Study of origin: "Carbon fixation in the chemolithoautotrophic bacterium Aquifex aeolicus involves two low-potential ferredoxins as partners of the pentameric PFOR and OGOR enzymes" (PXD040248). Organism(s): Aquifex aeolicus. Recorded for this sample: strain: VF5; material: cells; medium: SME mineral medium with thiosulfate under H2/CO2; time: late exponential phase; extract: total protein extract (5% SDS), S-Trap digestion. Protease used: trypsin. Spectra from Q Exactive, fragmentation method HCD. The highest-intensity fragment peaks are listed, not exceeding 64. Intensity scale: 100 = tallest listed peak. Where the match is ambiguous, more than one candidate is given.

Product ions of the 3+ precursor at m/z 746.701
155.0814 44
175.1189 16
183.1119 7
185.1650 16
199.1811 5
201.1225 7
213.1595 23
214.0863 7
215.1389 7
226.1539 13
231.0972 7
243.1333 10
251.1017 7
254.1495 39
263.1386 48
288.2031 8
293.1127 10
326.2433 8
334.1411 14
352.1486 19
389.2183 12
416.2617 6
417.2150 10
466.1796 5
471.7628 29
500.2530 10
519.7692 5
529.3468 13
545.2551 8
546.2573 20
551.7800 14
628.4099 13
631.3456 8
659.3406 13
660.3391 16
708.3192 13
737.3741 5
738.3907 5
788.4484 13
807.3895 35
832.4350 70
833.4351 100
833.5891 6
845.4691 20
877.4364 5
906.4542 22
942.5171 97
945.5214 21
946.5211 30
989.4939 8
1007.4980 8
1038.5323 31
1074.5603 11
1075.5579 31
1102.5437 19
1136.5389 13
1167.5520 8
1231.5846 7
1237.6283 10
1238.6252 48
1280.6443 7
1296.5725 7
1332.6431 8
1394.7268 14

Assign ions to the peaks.
y8 at 942.5171, b7 at 807.3895, y8 2+ at 471.7628, b8 at 906.4542, y7 at 845.4691, y9 at 1102.5437, y1 at 175.1189, y9 2+ at 551.7800, y5 at 628.4099, y6 at 788.4484, b10 at 1136.5389, y4 at 529.3468, b6 at 708.3192, y2 at 288.2031, b9-H2O at 989.4939, b5 at 545.2551, b9 at 1007.4980, y11 at 1332.6431, b11 at 1296.5725, y10 at 1231.5846, y3 at 416.2617

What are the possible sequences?
KTEADYVVTEC[Carbamidomethyl]PGC[Carbamidomethyl]VLQLR
ID confidence: 99%

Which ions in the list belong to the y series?
y1, y2, y3, y4, y5, y6, y7, y8, y9, y10 and y11.

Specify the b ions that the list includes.
b5, b6, b7, b8, b9, b10 and b11.